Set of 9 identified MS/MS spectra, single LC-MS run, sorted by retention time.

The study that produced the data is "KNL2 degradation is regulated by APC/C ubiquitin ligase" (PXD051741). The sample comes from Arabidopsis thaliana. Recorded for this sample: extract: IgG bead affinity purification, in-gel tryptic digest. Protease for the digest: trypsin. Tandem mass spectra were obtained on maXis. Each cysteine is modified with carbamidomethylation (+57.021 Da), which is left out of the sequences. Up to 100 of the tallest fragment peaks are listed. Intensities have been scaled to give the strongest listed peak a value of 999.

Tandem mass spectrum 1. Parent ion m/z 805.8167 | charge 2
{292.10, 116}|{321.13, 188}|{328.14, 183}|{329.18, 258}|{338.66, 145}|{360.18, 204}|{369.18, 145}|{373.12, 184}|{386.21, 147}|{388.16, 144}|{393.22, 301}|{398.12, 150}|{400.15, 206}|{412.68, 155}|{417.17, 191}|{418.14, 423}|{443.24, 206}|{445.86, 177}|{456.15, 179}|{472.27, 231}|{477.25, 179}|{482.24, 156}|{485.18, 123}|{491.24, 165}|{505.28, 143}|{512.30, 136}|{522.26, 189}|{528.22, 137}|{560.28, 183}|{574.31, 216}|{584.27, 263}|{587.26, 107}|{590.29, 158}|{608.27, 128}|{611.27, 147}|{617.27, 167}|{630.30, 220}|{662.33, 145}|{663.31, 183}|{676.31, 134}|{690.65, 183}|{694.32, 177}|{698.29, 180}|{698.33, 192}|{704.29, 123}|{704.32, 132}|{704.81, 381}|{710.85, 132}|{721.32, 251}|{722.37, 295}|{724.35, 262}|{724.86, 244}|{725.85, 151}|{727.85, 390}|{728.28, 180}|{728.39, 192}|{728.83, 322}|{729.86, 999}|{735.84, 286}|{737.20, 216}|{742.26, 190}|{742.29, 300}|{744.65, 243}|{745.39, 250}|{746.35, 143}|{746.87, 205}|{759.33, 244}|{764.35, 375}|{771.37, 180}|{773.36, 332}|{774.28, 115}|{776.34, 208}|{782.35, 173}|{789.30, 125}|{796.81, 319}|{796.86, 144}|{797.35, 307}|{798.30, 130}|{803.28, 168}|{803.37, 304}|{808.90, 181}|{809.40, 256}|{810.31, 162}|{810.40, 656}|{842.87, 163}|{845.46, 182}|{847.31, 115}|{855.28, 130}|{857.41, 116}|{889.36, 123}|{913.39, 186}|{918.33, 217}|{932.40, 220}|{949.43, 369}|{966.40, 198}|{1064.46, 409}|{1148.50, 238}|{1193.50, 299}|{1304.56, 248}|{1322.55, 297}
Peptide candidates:
1) CQEEDVEMNEEAK (confidence 99%)
Modified residues: only the fixed ones
Cleavages seen: 5 of 12
Precursor neutral mass: 1609.619 Da
Residues whose order the peaks leave open: C1-Q2, V6-E7, M8-K13
Annotated peaks:
329.18 → y3-H2O
417.17 → y7-NH3(2+)
418.14 → b3
704.29 → y6-NH3
721.32 → y6
796.81 → precursor-H2O(2+)
932.40 → y8-NH3
949.43 → y8
1064.46 → y9
1193.50 → y10
1322.55 → y11

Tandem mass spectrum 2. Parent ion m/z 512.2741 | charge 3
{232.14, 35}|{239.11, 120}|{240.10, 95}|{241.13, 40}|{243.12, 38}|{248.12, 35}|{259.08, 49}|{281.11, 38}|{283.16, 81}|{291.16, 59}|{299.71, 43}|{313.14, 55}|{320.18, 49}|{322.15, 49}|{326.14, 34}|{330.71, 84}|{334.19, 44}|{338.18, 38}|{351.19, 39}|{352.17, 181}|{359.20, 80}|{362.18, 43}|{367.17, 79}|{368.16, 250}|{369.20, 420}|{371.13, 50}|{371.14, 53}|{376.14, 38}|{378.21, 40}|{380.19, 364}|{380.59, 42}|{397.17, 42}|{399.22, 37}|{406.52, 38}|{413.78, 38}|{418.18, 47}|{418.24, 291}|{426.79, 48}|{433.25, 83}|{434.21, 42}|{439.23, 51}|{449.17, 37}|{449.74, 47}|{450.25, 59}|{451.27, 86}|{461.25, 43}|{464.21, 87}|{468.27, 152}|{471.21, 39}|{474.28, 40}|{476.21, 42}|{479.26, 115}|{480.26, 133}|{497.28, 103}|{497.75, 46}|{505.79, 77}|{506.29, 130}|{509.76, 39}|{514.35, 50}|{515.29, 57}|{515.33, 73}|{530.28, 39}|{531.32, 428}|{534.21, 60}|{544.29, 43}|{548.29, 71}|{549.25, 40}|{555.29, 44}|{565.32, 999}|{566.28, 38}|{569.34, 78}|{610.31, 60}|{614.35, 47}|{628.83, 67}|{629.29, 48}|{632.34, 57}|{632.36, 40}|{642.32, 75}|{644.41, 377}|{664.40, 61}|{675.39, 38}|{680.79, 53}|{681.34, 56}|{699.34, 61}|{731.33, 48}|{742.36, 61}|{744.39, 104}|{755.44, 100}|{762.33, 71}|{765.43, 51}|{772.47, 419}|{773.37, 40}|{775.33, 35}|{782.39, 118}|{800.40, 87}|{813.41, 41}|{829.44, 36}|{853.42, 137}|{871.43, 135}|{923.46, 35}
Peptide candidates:
1) ELHVYGTAVPVHGR (confidence 99%)
Modified residues: none
Cleavages seen: 10 of 13
Precursor neutral mass: 1533.800 Da
Residues whose order the peaks leave open: E1-H3, G13-R14
Annotated peaks:
232.14 → y2
283.16 → y5(2+)
334.19 → internal-PVH
351.19 → y3-H2O
352.17 → y3-NH3
362.18 → b3-H2O
369.20 → y3
380.19 → b3
433.25 → internal-VPVH
451.27 → a4
461.25 → b4-H2O
468.27 → y4
479.26 → b4
548.29 → y5-NH3
565.32 → y5
642.32 → b5
664.40 → y6
681.34 → b6-H2O
699.34 → b6
782.39 → b7-H2O
800.40 → b7
853.42 → b8-H2O
871.43 → b8

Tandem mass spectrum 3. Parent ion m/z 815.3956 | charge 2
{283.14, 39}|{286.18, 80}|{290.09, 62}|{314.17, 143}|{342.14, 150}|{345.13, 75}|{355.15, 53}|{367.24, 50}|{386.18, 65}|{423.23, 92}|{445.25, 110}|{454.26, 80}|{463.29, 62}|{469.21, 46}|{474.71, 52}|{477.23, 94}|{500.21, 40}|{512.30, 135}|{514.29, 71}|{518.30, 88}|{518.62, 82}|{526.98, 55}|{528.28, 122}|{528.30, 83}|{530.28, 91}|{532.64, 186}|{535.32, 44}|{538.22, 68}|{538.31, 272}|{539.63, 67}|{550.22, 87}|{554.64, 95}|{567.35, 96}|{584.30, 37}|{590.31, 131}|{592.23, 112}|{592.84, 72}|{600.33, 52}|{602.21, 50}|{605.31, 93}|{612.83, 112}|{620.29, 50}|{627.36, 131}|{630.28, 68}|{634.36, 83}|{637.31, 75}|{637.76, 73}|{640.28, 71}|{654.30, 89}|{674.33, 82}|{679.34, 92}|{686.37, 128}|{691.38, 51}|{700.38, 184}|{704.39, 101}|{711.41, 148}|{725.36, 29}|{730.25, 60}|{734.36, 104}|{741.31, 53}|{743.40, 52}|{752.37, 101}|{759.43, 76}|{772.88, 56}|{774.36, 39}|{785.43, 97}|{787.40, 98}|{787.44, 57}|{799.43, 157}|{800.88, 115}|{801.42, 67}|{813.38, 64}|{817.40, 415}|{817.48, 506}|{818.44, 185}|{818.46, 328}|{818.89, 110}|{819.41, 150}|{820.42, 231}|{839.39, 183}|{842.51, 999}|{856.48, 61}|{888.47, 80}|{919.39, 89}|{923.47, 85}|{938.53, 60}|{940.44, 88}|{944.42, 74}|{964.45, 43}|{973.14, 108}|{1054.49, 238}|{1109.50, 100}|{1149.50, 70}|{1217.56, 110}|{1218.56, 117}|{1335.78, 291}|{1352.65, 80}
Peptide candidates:
1) EALVYNTPDDHVTR (confidence 90%)
Modified residues: none
Cleavages seen: 6 of 13
Precursor neutral mass: 1628.777 Da
Residues whose order the peaks leave open: E1-L3, P8-D10, H11-R14
Annotated peaks:
314.17 → b3
512.30 → y4
774.36 → b7-NH3
839.39 → y7
940.44 → y8
1054.49 → y9
1217.56 → y10
1218.56 → y10 13C

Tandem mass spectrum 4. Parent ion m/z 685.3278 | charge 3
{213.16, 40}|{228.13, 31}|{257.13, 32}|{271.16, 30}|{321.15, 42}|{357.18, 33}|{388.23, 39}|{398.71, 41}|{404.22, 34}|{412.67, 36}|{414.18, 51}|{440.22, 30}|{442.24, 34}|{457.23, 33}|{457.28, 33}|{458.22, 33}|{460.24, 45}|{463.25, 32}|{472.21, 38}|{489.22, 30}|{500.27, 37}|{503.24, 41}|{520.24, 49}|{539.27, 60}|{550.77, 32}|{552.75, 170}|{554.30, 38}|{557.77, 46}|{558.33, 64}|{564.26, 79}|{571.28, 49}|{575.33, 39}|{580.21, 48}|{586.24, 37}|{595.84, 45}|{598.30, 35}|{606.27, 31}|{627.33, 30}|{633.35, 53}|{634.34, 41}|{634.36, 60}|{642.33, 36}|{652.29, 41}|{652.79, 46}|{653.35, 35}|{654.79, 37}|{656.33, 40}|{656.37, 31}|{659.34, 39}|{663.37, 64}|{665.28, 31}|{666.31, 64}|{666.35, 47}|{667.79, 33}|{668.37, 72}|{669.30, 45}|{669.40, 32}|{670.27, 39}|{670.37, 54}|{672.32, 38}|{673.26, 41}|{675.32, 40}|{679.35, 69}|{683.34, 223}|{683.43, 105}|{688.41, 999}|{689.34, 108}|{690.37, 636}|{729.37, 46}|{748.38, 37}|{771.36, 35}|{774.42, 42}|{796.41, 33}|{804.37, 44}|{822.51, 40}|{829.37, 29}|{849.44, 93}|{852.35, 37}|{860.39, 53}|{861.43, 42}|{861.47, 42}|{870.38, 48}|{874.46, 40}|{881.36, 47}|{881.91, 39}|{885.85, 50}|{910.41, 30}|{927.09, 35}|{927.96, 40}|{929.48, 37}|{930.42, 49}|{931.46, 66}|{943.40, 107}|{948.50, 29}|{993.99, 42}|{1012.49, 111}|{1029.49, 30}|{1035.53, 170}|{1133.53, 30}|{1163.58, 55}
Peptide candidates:
1) LRDGEEENVDTYGLTSQK (confidence 90%)
Modified residues: none
Cleavages seen: 8 of 17
Precursor neutral mass: 2052.962 Da
Residues whose order the peaks leave open: L1-G4, D10-T11, G13-L14, T15-K18
Annotated peaks:
398.71 → y7(2+)
440.22 → y8-H2O(2+)
442.24 → b4
463.25 → y4
472.21 → b8(2+)
558.33 → y5-H2O
571.28 → b5
633.35 → y6
669.30 → y12-NH3(2+)
796.41 → y7
829.37 → b7
881.91 → b16-NH3(2+)
943.40 → b8
1012.49 → y9

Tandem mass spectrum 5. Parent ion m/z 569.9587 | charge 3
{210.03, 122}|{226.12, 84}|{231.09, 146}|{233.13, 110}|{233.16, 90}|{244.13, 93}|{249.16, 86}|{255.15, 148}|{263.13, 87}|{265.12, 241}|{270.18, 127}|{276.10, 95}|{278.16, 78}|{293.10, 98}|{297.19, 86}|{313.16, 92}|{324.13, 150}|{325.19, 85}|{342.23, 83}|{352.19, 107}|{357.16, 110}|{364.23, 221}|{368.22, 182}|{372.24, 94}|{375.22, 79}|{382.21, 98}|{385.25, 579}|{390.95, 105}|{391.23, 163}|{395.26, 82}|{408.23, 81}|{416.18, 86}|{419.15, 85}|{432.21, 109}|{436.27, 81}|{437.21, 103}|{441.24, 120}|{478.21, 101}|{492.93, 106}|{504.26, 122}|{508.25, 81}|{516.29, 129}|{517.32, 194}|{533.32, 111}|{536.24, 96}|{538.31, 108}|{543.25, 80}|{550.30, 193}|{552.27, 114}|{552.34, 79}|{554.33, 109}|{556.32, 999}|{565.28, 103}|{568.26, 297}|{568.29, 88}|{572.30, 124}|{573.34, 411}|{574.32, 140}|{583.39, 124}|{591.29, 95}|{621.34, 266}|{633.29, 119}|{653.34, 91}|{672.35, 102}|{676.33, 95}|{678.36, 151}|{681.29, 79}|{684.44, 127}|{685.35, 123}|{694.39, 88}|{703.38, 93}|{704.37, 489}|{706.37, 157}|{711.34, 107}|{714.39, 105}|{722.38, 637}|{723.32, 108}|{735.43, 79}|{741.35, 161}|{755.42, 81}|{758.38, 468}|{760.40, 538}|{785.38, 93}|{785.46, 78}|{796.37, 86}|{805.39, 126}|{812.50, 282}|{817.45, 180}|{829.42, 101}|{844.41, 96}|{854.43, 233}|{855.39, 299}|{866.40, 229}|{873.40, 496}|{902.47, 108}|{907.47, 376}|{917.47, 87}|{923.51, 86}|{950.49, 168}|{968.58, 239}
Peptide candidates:
1) ILHADATLDSDGNPIR (confidence 99%)
Modified residues: none
Cleavages seen: 9 of 15
Precursor neutral mass: 1706.854 Da
Residues whose order the peaks leave open: A4-D5, S10-D11, G12-N13, P14-R16
Annotated peaks:
324.13 → internal-HAD
364.23 → b3
382.21 → internal-GNPI
385.25 → y3
437.21 → internal-LHAD
550.30 → b5
556.32 → y5
621.34 → b6
653.34 → y6-H2O
694.39 → a7
704.37 → b7-H2O
722.38 → b7
741.35 → y14(2+)
758.38 → y7
817.45 → b8-H2O
854.43 → precursor(2+)
855.39 → y8-H2O
873.40 → y8
950.49 → b9

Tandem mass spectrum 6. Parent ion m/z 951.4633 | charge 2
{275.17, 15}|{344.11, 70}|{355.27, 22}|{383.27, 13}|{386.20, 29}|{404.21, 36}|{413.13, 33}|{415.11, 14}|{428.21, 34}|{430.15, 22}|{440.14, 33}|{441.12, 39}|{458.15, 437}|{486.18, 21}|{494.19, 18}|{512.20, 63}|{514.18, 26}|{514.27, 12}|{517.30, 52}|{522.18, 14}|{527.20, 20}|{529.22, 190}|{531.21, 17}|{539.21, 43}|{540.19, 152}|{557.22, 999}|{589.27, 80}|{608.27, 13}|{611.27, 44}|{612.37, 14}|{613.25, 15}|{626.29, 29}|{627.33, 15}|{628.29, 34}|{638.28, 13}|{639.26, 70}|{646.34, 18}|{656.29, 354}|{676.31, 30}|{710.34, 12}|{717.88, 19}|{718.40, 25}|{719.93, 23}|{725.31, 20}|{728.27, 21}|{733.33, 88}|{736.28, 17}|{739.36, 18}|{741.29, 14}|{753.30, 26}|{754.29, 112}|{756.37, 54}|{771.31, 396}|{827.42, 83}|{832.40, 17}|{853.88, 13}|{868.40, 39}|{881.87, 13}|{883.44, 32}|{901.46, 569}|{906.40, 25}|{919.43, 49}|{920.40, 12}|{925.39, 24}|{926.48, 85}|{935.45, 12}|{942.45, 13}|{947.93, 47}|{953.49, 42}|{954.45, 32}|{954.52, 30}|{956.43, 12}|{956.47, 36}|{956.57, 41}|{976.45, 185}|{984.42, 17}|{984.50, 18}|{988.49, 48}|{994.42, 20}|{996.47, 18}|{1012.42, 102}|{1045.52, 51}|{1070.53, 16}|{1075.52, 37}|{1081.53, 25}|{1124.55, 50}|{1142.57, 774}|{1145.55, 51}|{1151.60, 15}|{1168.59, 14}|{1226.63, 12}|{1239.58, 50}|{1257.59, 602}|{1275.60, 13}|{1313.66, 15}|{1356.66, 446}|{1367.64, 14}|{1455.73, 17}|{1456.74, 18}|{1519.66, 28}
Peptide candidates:
1) AVLVDEEAVGSVGSPGCGAK (confidence 99%)
Modified residues: only the fixed ones
Cleavages seen: 11 of 19
Precursor neutral mass: 1900.912 Da
Residues whose order the peaks leave open: A1-V4, D5-E6, P15-C17, G18-K20
Annotated peaks:
275.17 → y3
355.27 → a4
383.27 → b4
589.27 → y6
627.33 → b6
676.31 → y7
733.33 → y8
756.37 → b7
827.42 → b8
832.40 → y9
919.43 → y10
926.48 → b9
942.45 → precursor-H2O(2+)
976.45 → y11
1070.53 → b11
1075.52 → y12
1151.60 → b12-H2O
1226.63 → b13
1257.59 → y14-H2O
1275.60 → y14
1313.66 → b14
1519.66 → y16

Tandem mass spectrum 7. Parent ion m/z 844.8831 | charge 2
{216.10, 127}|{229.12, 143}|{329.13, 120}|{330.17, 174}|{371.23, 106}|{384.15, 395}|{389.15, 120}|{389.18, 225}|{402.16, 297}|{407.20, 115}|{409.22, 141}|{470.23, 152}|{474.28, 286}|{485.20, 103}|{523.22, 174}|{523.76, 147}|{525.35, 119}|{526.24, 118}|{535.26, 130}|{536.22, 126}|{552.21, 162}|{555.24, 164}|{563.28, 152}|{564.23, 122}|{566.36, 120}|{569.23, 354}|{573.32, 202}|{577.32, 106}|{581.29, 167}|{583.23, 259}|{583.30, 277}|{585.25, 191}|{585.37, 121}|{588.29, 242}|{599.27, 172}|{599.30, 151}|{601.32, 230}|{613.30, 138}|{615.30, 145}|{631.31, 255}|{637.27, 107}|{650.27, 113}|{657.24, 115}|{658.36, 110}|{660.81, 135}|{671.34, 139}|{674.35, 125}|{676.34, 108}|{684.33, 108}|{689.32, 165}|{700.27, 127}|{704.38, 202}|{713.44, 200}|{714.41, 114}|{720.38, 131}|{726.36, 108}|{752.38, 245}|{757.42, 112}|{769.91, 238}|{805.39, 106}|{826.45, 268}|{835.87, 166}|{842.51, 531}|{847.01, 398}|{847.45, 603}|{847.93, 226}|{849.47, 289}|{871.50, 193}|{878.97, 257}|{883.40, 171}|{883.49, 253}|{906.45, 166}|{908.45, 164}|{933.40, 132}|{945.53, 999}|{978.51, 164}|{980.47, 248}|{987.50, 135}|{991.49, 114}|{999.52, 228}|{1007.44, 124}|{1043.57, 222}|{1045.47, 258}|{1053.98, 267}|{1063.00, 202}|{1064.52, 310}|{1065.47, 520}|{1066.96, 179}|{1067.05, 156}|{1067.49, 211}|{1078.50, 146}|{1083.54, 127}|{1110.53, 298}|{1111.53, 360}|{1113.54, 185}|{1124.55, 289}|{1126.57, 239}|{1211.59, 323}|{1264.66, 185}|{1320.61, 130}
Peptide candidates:
1) QSMMFSATM(+15.99)PSWIR (confidence 90%)
Modified residues: oxidation on M9
Cleavages seen: 5 of 13
Precursor neutral mass: 1687.752 Da
Residues whose order the peaks leave open: Q1-S2, M3-F5, S6-T8, P10-S11, W12-R14
Annotated peaks:
216.10 → b2
329.13 → b3-H2O
474.28 → y3
658.36 → y5
805.39 → y6
835.87 → precursor-H2O(2+)
1064.52 → y9

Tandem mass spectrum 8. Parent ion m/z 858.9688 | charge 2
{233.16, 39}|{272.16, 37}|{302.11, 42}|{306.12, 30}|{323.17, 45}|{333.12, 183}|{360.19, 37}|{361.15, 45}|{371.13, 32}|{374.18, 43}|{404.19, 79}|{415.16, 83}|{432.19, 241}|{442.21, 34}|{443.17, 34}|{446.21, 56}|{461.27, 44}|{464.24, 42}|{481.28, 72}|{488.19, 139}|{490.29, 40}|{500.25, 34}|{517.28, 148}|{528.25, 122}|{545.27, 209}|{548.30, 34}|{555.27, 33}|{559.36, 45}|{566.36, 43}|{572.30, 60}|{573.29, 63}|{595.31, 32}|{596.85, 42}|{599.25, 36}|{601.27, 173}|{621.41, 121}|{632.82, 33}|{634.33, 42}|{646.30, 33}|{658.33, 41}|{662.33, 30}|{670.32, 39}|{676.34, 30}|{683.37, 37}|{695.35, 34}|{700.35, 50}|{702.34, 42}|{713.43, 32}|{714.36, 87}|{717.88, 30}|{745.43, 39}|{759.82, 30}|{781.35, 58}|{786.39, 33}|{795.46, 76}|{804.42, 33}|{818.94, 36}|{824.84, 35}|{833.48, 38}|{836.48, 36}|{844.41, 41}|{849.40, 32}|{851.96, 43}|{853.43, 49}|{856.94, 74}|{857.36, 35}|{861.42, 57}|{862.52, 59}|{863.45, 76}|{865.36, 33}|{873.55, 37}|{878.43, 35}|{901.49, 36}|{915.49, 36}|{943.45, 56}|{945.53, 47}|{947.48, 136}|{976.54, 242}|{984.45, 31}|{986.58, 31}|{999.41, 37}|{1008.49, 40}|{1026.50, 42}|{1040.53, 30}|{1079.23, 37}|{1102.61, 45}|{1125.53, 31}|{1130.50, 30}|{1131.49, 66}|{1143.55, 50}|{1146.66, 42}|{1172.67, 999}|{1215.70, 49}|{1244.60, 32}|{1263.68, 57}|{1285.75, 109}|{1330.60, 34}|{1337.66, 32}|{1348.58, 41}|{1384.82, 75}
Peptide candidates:
1) ANM(+15.99)VLPVPAFTVLSGGK (confidence 90%)
Modified residues: oxidation on M3
Cleavages seen: 5 of 16
Precursor neutral mass: 1715.923 Da
Residues whose order the peaks leave open: A1-M3, P6-V7, P8-V12, L13-K17
Annotated peaks:
333.12 → b3
360.19 → internal-M(+15.99)VL
361.15 → internal-NM(+15.99)V
404.19 → a4
415.16 → b4-NH3
432.19 → b4
461.27 → y5
481.28 → b5-CH4SO
517.28 → a5
528.25 → b5-NH3
545.27 → b5
976.54 → y10
1172.67 → y12
1285.75 → y13
1384.82 → y14

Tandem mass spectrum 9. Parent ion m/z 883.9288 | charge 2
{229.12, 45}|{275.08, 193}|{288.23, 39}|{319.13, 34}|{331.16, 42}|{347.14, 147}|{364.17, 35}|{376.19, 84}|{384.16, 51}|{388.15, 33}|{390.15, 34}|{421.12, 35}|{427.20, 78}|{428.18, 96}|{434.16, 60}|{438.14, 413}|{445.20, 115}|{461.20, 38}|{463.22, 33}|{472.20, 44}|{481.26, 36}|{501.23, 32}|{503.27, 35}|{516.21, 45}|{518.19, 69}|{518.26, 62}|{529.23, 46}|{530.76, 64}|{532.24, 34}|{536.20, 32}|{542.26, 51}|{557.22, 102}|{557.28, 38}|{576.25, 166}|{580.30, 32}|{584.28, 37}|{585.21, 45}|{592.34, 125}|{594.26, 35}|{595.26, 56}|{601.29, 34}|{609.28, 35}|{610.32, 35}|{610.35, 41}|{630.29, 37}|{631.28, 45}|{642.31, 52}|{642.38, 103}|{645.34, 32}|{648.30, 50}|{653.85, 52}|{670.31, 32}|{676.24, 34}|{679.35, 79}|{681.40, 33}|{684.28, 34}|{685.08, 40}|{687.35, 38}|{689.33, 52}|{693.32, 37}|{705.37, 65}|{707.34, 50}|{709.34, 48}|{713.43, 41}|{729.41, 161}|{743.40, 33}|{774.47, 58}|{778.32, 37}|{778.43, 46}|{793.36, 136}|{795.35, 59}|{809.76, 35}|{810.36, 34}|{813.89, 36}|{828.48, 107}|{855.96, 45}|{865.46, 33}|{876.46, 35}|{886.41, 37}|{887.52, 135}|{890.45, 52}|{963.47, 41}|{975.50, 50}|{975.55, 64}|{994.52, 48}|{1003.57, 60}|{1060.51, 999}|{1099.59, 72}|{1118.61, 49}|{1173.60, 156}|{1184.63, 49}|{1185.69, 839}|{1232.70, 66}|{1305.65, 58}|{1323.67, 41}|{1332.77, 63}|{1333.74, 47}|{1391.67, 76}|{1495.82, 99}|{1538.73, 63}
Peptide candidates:
1) EVFSMLPGISAEMMPK (confidence 90%)
Modified residues: none
Cleavages seen: 7 of 15
Precursor neutral mass: 1765.843 Da
Residues whose order the peaks leave open: E1-V2, G8-I9, S10-K16
Annotated peaks:
229.12 → b2
376.19 → b3
445.20 → b4-H2O
463.22 → b4
530.76 → y10(2+)
576.25 → b5-H2O
594.26 → b5
679.35 → a6
687.35 → y13-H2O(2+)
689.33 → b6-H2O
707.34 → b6
793.36 → y7
963.47 → y9
1060.51 → y10
1173.60 → y11
1391.67 → y13
1538.73 → y14